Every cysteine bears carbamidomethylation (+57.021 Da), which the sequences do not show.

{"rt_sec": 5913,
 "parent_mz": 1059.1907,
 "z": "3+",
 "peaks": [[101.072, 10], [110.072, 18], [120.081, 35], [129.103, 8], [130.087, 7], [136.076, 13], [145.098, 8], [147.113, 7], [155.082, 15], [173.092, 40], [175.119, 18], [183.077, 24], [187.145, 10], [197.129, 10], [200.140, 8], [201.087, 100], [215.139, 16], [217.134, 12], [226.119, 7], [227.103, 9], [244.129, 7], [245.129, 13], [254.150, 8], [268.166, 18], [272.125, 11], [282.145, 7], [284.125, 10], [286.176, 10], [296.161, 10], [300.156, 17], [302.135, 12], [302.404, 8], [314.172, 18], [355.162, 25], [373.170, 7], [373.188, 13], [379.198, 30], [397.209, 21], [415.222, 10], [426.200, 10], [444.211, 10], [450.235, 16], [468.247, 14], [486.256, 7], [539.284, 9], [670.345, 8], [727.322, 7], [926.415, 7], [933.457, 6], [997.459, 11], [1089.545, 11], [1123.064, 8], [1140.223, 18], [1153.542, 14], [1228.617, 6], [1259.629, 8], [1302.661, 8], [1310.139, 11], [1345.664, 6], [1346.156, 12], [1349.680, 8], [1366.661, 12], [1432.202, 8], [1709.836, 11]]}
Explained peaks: {"175.119": "y1", "727.322": "y5", "926.415": "y7", "997.459": "y8", "1153.542": "y10", "1366.661": "y12", "1123.064": "y20++", "1259.629": "y22++", "1310.139": "y23++", "201.087": "b2", "314.172": "b3", "415.222": "b4", "486.256": "b5", "1345.664": "b13", "933.457": "y8-CH4SO", "1089.545": "y10-CH4SO", "1302.661": "y12-CH4SO", "183.077": "b2-H2O", "296.161": "b3-H2O", "397.209": "b4-H2O", "468.247": "b5-H2O", "539.284": "b6-H2O", "173.092": "a2", "286.176": "a3", "187.145": "int. IT-CO", "197.129": "int. IT-H2O", "215.139": "int. IT", "226.119": "int. TAA-H2O", "244.129": "int. TAA", "284.125": "int. TEA-H2O", "302.135": "int. TEA", "101.072": "imm(Q)", "110.072": "imm(H)", "136.076": "imm(Y)"}
Potential peptides:
1) EAITAATCLTEALVDHLNVGVAQAYM[Oxidation]NQR (high)
Modifications: oxidation on M26
Molecular formula: C134H219N39O46S2
Precursor error: +2.0 ppm
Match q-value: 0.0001
Protein: Biogenesis of lysosome-related organelles complex 1 subunit 1 (BLOC1S1, P78537)
Residues: 54-82
Protein's organism: Homo sapiens
Measured neutral mass: 3174.550 Da

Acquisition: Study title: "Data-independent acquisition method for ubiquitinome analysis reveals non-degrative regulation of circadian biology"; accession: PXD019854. Species: Homo sapiens. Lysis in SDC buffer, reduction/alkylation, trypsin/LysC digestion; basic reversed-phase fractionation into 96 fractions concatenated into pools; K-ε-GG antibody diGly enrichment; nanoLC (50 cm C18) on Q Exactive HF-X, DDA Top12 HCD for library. Recorded for this sample: strain: U2OS; material: cells; treatment: MG132 (proteasome inhibitor); dose: 10 µM; time: 4 h; medium: DMEM with 10% fetal bovine serum; extract: diGly (K-ε-GG) antibody enrichment; fraction: pool P2. Protease for the digest: trypsin. Peptide fragmentation: HCD.